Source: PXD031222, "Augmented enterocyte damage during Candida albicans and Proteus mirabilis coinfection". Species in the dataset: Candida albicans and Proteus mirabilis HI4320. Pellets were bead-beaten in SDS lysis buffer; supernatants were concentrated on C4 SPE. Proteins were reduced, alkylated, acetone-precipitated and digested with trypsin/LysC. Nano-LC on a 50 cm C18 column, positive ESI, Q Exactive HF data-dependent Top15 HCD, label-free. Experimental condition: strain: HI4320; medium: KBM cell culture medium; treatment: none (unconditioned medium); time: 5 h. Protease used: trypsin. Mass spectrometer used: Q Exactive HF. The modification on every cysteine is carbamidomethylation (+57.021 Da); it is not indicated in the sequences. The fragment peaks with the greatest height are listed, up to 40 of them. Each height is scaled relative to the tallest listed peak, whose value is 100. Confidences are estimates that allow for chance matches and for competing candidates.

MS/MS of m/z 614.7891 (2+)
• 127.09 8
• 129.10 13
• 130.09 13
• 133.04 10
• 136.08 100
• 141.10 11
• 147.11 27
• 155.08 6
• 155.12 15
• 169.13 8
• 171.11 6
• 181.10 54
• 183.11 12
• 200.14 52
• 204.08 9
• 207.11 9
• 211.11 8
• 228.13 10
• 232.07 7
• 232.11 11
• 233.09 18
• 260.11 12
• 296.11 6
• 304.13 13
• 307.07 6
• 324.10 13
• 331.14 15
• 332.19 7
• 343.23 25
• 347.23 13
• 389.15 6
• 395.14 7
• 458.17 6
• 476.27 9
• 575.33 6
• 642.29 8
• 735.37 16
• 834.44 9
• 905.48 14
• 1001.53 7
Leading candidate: YCAVCVESIK, probability 99%
Monoisotopic mass: 1227.5628 Da | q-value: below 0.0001 | Neutral mass: 1227.564 Da | Order taken from the database: Y1-C2, S8-I9
Matched peaks:
ion	m/z
y1-H2O	129.10
y1-NH3	130.09
immonium C(cam)	133.04
immonium Y	136.08
y1	147.11
a2	296.11
b2	324.10
int CAV	331.14
y3	347.23
int CVE	389.15
b3	395.14
y4	476.27
y5	575.33
y6	735.37
y7	834.44
y8	905.48